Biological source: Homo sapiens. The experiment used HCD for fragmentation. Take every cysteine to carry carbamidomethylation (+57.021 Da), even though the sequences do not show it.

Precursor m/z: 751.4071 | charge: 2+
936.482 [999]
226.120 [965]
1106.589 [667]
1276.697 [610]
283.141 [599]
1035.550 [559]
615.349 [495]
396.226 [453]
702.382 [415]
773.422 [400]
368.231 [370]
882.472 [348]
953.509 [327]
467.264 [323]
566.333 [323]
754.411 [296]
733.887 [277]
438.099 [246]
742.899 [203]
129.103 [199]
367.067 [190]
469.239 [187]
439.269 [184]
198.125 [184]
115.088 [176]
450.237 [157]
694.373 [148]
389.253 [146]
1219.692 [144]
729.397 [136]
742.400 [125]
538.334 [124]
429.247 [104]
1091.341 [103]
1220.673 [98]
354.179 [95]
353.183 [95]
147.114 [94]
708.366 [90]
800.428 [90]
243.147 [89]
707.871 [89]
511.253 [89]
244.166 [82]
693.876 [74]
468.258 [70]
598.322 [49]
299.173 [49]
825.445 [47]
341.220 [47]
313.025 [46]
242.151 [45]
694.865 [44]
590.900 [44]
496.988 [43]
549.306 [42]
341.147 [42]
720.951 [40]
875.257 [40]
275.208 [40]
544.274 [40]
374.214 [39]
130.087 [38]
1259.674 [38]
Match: PQGLAVYASPENKK (confidence 99%)
PTMs: none
Chemical formula: C67H108N18O21
Monoisotopic mass: 1500.7936 Da
Error: +4.0 ppm
Species: Homo sapiens
Observed mass: 1500.800 Da
Peak labels:
- 129.103: y1-H2O
- 130.087: y1-NH3
- 147.114: y1
- 198.125: a2
- 226.120: b2
- 242.151: int(GLA)
- 243.147: int(NK)
- 275.208: y2
- 283.141: b3
- 299.173: int(QGL)
- 341.147: int(PEN)
- 341.220: int(GLAV)
- 368.231: a4
- 389.253: y3
- 396.226: b4
- 439.269: a5
- 450.237: b5-NH3
- 467.264: b5
- 469.239: int(PENK)
- 538.334: a6
- 549.306: b6-NH3
- 566.333: b6
- 598.322: y5-NH3
- 615.349: y5
- 693.876: y13-H2O²⁺
- 694.373: y13-NH3²⁺
- 702.382: y6
- 729.397: b7
- 742.400: p-H2O²⁺
- 742.899: p-NH3²⁺
- 773.422: y7
- 800.428: b8
- 936.482: y8
- 1035.550: y9
- 1106.589: y10
- 1259.674: y12-NH3
- 1276.697: y12